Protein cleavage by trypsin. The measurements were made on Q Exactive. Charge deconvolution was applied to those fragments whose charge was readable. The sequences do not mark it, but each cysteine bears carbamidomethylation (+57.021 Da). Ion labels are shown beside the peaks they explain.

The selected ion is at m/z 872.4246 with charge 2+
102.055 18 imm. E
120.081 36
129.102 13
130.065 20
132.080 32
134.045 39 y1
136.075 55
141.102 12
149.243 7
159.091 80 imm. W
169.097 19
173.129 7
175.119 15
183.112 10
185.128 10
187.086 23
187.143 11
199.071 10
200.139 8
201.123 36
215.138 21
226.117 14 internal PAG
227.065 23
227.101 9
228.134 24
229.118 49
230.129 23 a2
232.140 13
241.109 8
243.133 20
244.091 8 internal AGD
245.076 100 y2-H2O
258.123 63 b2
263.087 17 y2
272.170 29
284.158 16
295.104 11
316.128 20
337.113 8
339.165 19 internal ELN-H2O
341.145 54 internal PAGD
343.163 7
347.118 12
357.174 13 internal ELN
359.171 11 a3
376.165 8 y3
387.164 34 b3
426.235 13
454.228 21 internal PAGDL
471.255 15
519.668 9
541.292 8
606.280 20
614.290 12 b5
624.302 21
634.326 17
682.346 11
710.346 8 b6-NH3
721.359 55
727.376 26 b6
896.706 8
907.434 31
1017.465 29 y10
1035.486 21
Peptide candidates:
1) AWELNLPAGDLSTIED	90%
Chemical formula: C77H118N18O28; Monoisotopic mass: 1742.8363 Da; Explained intensity: 42%; Bonds covered: 7 of 15; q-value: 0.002